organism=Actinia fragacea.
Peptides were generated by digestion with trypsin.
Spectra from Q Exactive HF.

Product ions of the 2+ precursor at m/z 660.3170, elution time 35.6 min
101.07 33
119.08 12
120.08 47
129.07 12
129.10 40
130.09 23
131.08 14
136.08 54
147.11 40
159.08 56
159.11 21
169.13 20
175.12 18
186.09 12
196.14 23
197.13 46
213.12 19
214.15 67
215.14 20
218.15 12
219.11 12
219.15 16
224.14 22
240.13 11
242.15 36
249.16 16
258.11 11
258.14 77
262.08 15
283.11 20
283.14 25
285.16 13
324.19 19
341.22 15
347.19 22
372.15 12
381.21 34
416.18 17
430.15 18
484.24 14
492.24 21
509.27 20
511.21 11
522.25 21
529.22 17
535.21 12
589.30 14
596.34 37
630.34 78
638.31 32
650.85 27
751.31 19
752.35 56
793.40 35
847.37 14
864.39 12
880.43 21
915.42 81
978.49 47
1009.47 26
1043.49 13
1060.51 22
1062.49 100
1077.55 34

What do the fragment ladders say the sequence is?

With a charge of 2+, the precursor at m/z 660.3170 amounts to 1318.619 Da as a neutral molecule.

y fragments, read from the C-terminus, starting with one water and one proton (19.018):
y1 147.11: +128.09 = K
y2 218.15: +71.04 = A
y3 381.21: +163.06 = Y
y4 509.27: +128.06 = Q
y5 638.31: +129.04 = E
y6 752.35: +114.04 = N
y7 915.42: +163.07 = Y
y8 1062.49: +147.07 = F
Difference between MH+ and the last y ion: 257.14 = a gap, perhaps E + K, or R + T

Series: b; read from: N-terminus; start: a proton (1.007):
b2 159.08: +158.07 = a gap, perhaps A + S, or G + T
b3 258.14: +99.06 = V

Reading, N- to C-terminus: [158.07 Da]VFYNEQYAK (unresolved stretches are given as masses).

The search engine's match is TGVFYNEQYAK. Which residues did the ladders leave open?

158.07 = TG (calculated 158.069)
Whole peptide: calculated 1318.619 Da, measured 1318.619.

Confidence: 99%
Matched peaks: 147.11 -> y1 +K, 218.15 -> y2 +A, 381.21 -> y3 +Y, 509.27 -> y4 +Q, 638.31 -> y5 +E, 752.35 -> y6 +N, 915.42 -> y7 +Y, 1062.49 -> y8 +F, 159.08 -> b2 +TG, 258.14 -> b3 +V, 129.10 -> y1-H2O, 130.09 -> y1-NH3, 492.24 -> y4-NH3, 240.13 -> b3-H2O, 131.08 -> a2, 372.15 -> int(NEQ), 535.21 -> int(YNEQ), 101.07 -> Q immonium, 120.08 -> F immonium, 136.08 -> Y immonium